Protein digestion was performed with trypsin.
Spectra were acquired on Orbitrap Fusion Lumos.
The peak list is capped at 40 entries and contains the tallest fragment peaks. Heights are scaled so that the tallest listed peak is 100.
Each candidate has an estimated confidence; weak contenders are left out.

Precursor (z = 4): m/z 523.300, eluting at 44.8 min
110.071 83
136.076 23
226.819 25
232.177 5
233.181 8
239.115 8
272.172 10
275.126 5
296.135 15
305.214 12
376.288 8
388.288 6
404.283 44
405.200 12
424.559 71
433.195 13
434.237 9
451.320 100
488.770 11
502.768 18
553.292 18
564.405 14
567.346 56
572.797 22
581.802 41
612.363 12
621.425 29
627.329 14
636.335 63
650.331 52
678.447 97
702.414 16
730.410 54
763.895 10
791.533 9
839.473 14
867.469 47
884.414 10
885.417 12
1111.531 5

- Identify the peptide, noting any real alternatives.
  (tmtpro)-VYYHHTGHIGGIK(tmtpro) - near certain, 99%

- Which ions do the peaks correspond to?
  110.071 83 imm. H
136.076 23 imm. Y
226.819 25 ?
232.177 5 ?
233.181 8 ?
239.115 8 internal-HT
272.172 10 ?
275.126 5 internal-HH
296.135 15 internal-HTG
305.214 12 whole tag
376.288 8 a1
388.288 6 ?
404.283 44 b1
405.200 12 ?
424.559 71 ?
433.195 13 internal-HHTG
434.237 9 b4++
451.320 100 y1
488.770 11 ?
502.768 18 b5++
553.292 18 b6++
564.405 14 y2
567.346 56 b2
572.797 22 b7-H2O++
581.802 41 b7++
612.363 12 y9++
621.425 29 y3
627.329 14 ?
636.335 63 ?
650.331 52 b8++
678.447 97 y4
702.414 16 a3
730.410 54 b3
763.895 10 b11++
791.533 9 y5
839.473 14 a4
867.469 47 b4
884.414 10 ?
885.417 12 ?
1111.531 5 ?

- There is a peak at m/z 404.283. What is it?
  That peak, m/z 404.283, is b1: the first residue (V), charge 1+.

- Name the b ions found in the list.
  b1, b2, b3, b4, b5, b6, b7, b8 and b11.

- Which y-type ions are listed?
  y1, y2, y3, y4, y5 and y9.